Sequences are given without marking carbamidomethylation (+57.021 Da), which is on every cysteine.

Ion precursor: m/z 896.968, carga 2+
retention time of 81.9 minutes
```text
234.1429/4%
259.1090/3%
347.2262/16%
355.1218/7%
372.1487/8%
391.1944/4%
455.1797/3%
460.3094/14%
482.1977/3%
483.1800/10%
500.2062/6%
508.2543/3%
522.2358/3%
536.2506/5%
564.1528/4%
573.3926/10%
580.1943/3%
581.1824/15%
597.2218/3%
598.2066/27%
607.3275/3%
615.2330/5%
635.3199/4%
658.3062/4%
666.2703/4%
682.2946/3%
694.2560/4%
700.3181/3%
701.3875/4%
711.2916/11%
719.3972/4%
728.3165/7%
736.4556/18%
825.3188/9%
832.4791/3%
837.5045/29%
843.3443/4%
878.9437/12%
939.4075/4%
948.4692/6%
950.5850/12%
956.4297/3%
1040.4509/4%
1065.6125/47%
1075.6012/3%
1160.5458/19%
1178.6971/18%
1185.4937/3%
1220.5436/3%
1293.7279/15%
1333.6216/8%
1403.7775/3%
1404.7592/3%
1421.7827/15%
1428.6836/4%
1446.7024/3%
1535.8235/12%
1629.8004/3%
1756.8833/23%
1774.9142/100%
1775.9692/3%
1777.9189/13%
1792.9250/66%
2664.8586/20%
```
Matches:
1. QENQDIDITYLILSK: 0.99
Elemental formula: C79H129N19O28 | Monoisotopic mass: 1791.9254 Da | Explained intensity: 59% | Cleavages seen: 12 of 14 | Protein match: Complement C3-like (LOC116042833, A0A8C9X1I5) | Location: 477-491 | Precursor neutral mass: 1791.921 Da | Stretches of unproven order: Q1-E2, S14-K15
Identified fragments:
1792.9250 precursor+
1065.6125 y9+
837.5045 y7+
598.2066 b5-NH3+
1178.6971 y10+
736.4556 y6+
347.2262 y3+
1293.7279 y11+
1421.7827 y12+
460.3094 y4+
1535.8235 y13+
950.5850 y8+
711.2916 b6-NH3+
483.1800 b4-NH3+
573.3926 y5+
1333.6216 b11+
372.1487 b3+
728.3165 b6+
355.1218 b3-NH3+
500.2062 b4+
615.2330 b5+
1040.4509 b9-NH3+
843.3443 b7+
1428.6836 b12-H2O+
939.4075 b8-NH3+
234.1429 y2+
597.2218 b5-H2O+
956.4297 b8+
1220.5436 b10+
1629.8004 b14-NH3+
1446.7024 b12+
482.1977 b4-H2O+
1404.7592 y12-NH3+
1403.7775 y12-H2O+
700.3181 a6+

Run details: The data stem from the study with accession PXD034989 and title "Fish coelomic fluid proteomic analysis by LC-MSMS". Digestion protease: trypsin. Tandem mass spectra were obtained on timsTOF Pro.